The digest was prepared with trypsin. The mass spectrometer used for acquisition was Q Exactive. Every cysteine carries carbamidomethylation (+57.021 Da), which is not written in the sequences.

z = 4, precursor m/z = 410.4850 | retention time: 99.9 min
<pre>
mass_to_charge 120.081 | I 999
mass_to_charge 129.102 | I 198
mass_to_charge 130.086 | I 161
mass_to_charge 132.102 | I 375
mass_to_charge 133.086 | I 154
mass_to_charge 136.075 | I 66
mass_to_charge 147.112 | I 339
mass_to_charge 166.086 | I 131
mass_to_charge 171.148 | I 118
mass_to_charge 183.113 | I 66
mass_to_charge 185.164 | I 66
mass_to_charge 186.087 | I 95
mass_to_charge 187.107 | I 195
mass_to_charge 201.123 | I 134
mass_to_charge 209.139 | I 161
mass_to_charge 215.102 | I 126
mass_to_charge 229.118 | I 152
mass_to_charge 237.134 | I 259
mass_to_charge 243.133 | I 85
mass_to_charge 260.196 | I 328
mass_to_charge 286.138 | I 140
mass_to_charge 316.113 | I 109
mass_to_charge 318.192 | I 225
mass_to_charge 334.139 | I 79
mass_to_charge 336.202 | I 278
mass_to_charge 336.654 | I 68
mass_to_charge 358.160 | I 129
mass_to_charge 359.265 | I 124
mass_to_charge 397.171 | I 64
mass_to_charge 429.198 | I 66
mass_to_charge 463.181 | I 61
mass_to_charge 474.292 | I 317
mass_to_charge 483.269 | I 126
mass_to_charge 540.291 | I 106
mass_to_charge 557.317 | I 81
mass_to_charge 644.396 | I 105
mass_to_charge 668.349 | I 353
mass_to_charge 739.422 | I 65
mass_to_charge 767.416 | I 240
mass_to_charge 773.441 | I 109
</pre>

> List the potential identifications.
HVVFGQVVEGLDVIK - 99%

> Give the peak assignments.
120.081 Imm-F
129.102 y1-H2O
130.086 y1-NH3
147.112 y1
186.087 internal GQ
187.107 internal DV-CO
201.123 internal VE-CO
209.139 a2
215.102 internal DV
229.118 internal VE
237.134 b2
260.196 y2
286.138 internal VEG
318.192 b3-H2O
336.202 b3
359.265 y3
474.292 y4
483.269 b4
540.291 b5
644.396 y6
668.349 b6
739.422 a7
767.416 b7
773.441 y7

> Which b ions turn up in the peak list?
b2, b3, b4, b5, b6 and b7.

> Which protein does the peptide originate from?
Peptidyl-prolyl cis-trans isomerase (ppiaa, A0A8M1PHT1), residues 126 to 140.